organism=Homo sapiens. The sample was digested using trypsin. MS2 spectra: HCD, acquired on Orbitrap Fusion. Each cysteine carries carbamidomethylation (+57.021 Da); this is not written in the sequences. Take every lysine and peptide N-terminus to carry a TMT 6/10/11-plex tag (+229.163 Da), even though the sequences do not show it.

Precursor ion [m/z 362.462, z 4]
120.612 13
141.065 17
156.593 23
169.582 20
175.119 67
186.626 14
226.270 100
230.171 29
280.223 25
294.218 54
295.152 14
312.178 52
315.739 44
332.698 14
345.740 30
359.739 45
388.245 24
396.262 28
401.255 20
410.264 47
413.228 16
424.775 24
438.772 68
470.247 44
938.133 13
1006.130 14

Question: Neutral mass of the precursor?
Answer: The calculation (m/z − 1.00728) × 4 returns 1445.819 Da.

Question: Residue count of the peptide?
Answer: 9 residues in total.

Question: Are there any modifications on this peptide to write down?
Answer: No modification to report.

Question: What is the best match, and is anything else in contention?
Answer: KMTGTGTHR
Probability: 0.99
Could also be: n/a

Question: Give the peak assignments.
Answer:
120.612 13 ?
141.065 17 ?
156.593 23 y2^2
169.582 20 ?
175.119 67 y1
186.626 14 ?
226.270 100 ?
230.171 29 whole tag
280.223 25 ?
294.218 54 b1^2
295.152 14 y2-17
312.178 52 y2
315.739 44 ?
332.698 14 ?
345.740 30 ?
359.739 45 b2^2
388.245 24 ?
396.262 28 ?
401.255 20 b3-18^2
410.264 47 b3^2
413.228 16 y3
424.775 24 ?
438.772 68 b4^2
470.247 44 y4
938.133 13 ?
1006.130 14 ?